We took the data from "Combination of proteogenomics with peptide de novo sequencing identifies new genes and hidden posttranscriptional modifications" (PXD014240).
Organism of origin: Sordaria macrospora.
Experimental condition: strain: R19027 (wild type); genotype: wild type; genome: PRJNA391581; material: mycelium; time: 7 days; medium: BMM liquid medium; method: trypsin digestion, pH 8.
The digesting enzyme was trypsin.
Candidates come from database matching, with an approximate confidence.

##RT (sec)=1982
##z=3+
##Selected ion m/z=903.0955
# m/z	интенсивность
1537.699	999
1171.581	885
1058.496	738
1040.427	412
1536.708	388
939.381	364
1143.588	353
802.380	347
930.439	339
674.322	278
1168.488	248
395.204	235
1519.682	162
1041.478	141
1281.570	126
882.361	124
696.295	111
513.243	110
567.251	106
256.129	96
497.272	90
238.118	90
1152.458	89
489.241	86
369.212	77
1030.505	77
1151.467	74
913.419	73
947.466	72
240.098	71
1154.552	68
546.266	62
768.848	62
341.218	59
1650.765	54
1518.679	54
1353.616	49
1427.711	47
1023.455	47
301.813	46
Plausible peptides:
1) RGSTSGQQQQIPSALQTGGEEGDYGR, probability 99%
PTMs: none
Formula: C109H175N37O44
Precursor error: +2.0 ppm
Cleavages seen: 15 of 25
From protein: Pyridoxamine 5'-phosphate oxidase N-terminal domain-containing protein (SMACR_01281, A0A8S8ZZQ0)
Species: Sordaria macrospora
Observed mass: 2706.265 Da
Residues the ladder does not order: R1-S5, P12-A14, G19-E20, G22-D23, Y24-R26
Matched peaks:
* 395.204 = y3
* 567.251 = y5
* 696.295 = y6
* 882.361 = y8
* 939.381 = y9
* 1040.427 = y10
* 1168.488 = y11
* 1281.570 = y12
* 768.848 = y15^2+
* 489.241 = b5
* 546.266 = b6
* 674.322 = b7
* 802.380 = b8
* 930.439 = b9
* 1058.496 = b10
* 1171.581 = b11
* 1151.467 = y11-NH3
* 1518.679 = y15-H2O
* 913.419 = b9-NH3
* 1041.478 = b10-NH3
* 1154.552 = b11-NH3
* 1030.505 = a10
* 1143.588 = a11
* 238.118 = PSA-H2O internal
* 256.129 = PSA internal
* 369.212 = IPSA internal
* 497.272 = PSALQ internal
* 513.243 = QQQQ internal